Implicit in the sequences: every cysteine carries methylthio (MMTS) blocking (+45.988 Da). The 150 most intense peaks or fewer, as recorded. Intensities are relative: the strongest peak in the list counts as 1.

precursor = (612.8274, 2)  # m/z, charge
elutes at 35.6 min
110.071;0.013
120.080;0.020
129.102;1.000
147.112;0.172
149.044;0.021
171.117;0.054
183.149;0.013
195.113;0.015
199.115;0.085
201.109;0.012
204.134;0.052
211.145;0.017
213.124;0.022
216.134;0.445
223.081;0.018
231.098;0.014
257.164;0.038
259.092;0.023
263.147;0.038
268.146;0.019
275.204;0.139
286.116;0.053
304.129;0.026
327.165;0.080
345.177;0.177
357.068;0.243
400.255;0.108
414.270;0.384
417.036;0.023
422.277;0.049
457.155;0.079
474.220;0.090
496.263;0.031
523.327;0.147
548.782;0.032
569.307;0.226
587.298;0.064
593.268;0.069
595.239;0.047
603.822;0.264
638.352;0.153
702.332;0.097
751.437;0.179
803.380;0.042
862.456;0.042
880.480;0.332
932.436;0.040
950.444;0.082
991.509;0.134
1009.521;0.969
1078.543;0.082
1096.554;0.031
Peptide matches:
1. SKEEIDTFKK (99%)
PTMs: none; Formula: C54H89N13O19; Matched intensity: 76%; Bond coverage: 9 of 9; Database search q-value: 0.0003; Protein match: Large ribosomal subunit protein uL10 (HPBE_LOCUS182, A0A183F257); Position in protein: 439-448; Protein's organism: Heligmosomoides polygyrus; Observed mass: 1223.640 Da
Assigned peaks: 120.08 [F immonium]; 129.10 [y1-H2O]; 147.11 [y1]; 216.13 [b2]; 231.10 [int(EE-CO)]; 259.09 [int(EE)]; 275.20 [y2]; 327.17 [b3-H2O]; 345.18 [b3]; 422.28 [y3]; 474.22 [b4]; 496.26 [y8-H2O++]; 523.33 [y4]; 569.31 [y9++]; 587.30 [b5]; 603.82 [p-H2O++]; 638.35 [y5]; 702.33 [b6]; 751.44 [y6]; 803.38 [b7]; 880.48 [y7]; 932.44 [b8-H2O]; 950.44 [b8]; 991.51 [y8-H2O]; 1009.52 [y8]; 1078.54 [b9]

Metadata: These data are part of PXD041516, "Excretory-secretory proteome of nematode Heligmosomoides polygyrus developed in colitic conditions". The sample was taken from Heligmosomoides polygyrus bakeri. Protein cleavage by trypsin. For these measurements the instrument was LTQ Orbitrap Elite.